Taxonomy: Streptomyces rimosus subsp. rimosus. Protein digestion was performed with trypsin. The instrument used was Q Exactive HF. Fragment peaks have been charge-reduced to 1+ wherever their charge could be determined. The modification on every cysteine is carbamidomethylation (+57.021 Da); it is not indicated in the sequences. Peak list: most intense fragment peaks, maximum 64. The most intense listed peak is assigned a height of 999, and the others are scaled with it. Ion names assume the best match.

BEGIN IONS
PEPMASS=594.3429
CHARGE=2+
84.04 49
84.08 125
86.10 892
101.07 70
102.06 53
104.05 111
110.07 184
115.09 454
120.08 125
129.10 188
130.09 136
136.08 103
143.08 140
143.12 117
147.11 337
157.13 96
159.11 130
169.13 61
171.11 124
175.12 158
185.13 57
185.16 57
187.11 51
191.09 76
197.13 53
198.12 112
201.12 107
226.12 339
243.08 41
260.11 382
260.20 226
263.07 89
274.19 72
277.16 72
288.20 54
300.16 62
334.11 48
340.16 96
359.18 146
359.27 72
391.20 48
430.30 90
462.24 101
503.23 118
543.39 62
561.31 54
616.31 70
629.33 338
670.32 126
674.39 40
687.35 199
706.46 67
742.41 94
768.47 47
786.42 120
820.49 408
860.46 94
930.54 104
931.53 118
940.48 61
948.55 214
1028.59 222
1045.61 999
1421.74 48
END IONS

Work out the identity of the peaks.
147.11 → y1+
260.20 → y2+
359.27 → y3+
430.30 → y4+
543.39 → y5+
706.46 → y6+
820.49 → y7+
948.55 → y8+
1045.61 → y9+
143.08 → b2+
129.10 → y1-H2O+
130.09 → y1-NH3+
931.53 → y8-NH3+
1028.59 → y9-NH3+
115.09 → a2+
143.12 → int AV-CO
157.13 → int LA-CO
171.11 → int AV
185.13 → int LA
198.12 → int PQ-CO
226.12 → int PQ
277.16 → int YL
340.16 → int PQN
391.20 → int NYL
462.24 → int NYLA
503.23 → int PQNY
616.31 → int PQNYL
687.35 → int PQNYLA
84.04 → imm. Q-NH3
84.08 → imm. K-NH3
86.10 → imm. L/I
101.07 → imm. Q
136.08 → imm. Y

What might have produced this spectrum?
AAPQNYLAVIK 0.99

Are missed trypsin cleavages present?
The peptide contains none.

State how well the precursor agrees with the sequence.
Using the theoretical m/z of 594.3428, one obtains an error of +0.2 ppm.